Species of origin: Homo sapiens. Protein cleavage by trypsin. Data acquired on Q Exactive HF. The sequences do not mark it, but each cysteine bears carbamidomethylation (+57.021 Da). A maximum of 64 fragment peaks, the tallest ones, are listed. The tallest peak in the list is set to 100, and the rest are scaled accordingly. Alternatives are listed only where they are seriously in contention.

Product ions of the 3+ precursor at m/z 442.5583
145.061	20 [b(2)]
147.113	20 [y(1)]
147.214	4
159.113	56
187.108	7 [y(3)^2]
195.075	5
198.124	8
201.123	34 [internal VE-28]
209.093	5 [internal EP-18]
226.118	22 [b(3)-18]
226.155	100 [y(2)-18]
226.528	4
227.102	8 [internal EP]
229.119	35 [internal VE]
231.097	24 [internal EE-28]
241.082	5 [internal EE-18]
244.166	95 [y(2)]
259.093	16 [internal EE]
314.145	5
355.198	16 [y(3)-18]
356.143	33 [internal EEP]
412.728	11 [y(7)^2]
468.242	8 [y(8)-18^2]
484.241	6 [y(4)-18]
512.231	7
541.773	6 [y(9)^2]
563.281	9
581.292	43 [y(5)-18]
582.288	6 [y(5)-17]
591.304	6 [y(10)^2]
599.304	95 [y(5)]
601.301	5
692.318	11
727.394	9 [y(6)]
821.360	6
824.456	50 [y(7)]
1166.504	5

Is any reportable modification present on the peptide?
No modifications to list.

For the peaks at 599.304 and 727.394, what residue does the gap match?
The gap equals 128.090 and corresponds to lysine (K), which has a residue mass of 128.095.

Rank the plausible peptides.
* GSVEEPKPEEPK (99%)

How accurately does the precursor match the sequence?
Calculated m/z 442.5576 implies an error of +1.5 ppm.